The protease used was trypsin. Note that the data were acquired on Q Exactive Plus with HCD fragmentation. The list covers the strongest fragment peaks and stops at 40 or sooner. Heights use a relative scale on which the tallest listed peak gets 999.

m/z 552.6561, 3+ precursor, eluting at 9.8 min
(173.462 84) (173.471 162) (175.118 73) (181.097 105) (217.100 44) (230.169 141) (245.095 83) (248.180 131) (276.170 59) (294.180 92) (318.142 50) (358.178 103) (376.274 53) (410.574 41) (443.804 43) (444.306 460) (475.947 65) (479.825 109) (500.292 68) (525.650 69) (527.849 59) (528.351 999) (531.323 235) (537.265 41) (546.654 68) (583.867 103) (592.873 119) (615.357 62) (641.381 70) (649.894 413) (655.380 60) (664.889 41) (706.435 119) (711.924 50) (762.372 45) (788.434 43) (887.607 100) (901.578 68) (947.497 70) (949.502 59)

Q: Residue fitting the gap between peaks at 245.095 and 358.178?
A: The separation is 113.083, consistent with leucine or isoleucine (L/I) at residue mass 113.084.

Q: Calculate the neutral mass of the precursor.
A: 1654.946 Da, obtained as 3 × (m/z − 1.00728).

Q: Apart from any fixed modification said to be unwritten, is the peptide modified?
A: Yes. Reportable: oxidation on M1, a TMT 6/10/11-plex tag on K10 and a TMT 6/10/11-plex tag on K11.

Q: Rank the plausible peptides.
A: {"M(ox)PINEPAPGK(tmt)K(tmt)": "almost certain, 99%"}

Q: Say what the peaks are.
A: [(376.274, "y1"), (887.607, "y4"), (444.306, "y4++"), (479.825, "y5++"), (528.351, "y6++"), (592.873, "y7++"), (649.894, "y8++"), (706.435, "y9++"), (245.095, "b2"), (358.178, "b3"), (583.867, "y7-H2O++"), (641.381, "y8-NH3++"), (181.097, "b2-CH4SO"), (294.180, "b3-CH4SO"), (537.265, "b5-CH4SO"), (217.100, "a2"), (531.323, "prec-CH4SO+++"), (546.654, "prec-H2O+++"), (230.169, "intact tag")]

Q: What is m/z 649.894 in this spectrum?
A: Identity of m/z 649.894: y8++ - the last 8 residues (NEPAPGKK), charge 2+.